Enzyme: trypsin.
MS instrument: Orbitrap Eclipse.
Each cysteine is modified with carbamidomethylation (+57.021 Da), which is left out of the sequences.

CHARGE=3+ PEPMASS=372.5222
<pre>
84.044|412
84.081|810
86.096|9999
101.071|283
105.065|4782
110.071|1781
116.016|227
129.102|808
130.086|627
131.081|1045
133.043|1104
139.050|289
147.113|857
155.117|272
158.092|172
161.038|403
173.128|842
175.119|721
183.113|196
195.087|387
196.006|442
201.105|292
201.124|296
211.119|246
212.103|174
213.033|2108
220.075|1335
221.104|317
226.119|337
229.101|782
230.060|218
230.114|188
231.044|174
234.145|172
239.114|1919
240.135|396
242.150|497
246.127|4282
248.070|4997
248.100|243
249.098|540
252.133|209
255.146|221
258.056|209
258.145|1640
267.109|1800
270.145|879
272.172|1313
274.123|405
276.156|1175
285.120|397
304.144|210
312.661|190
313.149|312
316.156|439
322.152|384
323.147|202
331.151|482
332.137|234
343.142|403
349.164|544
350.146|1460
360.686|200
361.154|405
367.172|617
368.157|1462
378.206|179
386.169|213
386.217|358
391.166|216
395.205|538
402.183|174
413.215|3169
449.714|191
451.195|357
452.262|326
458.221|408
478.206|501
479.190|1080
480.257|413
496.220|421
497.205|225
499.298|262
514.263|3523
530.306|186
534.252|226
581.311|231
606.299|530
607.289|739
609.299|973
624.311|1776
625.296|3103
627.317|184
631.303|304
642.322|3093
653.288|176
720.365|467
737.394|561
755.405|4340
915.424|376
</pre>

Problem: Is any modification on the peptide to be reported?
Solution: No, nothing to report.

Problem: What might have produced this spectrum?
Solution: ISCIQTHEK (almost certain)

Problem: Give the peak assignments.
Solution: 84.044 Imm-E-H2O, 84.081 Imm-K-NH3, 86.096 Imm-L/I, 101.071 Imm-Q, 110.071 Imm-H, 129.102 y1-H2O, 130.086 y1-NH3, 133.043 Imm-C(cam), 147.113 y1, 173.128 a2, 183.113 b2-H2O, 201.124 b2, 211.119 int. TH-CO, 212.103 int. QT-H2O, 220.075 int. SC-CO, 221.104 int. TH-H2O, 230.060 int. SC-H2O, 230.114 int. QT, 239.114 int. TH, 242.150 int. IQ, 246.127 int. CI-CO, 248.070 int. SC, 249.098 int. HE-H2O, 258.145 y2-H2O, 267.109 int. HE, 274.123 int. CI, 276.156 y2, 312.661 y5-H2O²⁺, 313.149 y5-NH3²⁺, 343.142 b3-H2O, 349.164 int. QTH-H2O, 350.146 int. THE-H2O, 361.154 b3, 367.172 int. QTH, 368.157 int. THE, 378.206 y6²⁺, 395.205 y3-H2O, 402.183 int. CIQ, 413.215 y3, 458.221 y7²⁺, 480.257 int. IQTH, 514.263 y4, 624.311 y5-H2O, 625.296 y5-NH3, 642.322 y5, 737.394 y6-H2O, 755.405 y6

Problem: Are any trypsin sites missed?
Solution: No missed cleavages.

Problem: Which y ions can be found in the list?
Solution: y1, y2, y3, y4, y5, y6 and y7.

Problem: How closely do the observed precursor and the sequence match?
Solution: Computed m/z 372.5220, giving +0.6 ppm error.